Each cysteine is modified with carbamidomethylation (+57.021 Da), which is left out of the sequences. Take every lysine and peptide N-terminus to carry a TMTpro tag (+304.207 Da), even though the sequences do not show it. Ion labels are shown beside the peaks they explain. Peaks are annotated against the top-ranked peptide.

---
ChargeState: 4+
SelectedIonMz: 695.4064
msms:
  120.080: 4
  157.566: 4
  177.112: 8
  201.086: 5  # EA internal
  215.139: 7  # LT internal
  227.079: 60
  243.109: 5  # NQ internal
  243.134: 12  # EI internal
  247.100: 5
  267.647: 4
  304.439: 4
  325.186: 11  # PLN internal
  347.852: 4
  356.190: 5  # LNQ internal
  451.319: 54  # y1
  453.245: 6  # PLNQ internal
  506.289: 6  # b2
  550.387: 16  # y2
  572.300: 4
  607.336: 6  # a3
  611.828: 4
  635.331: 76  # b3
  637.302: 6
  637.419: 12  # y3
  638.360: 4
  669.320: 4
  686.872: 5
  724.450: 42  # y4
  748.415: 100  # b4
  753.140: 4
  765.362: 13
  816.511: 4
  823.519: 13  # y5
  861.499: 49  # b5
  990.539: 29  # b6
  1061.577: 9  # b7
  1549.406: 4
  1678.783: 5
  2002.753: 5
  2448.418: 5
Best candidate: SNEILEALTDPLNQIVSSVK
Match confidence: fairly confident
Competing matches: none close
Mods: only the fixed ones
Chemical formula: C110[13C]14H210N26[15N]4O40
Error: +10.5 ppm
Explained intensity: 74%
Bond coverage: 11 of 19
Termini: one end was not made by the enzyme

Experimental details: Enzyme used for proteolysis: trypsin. Tandem mass spectra were obtained on Orbitrap Exploris 480. The software merged each recognised isotope cluster into one peak at charge 1.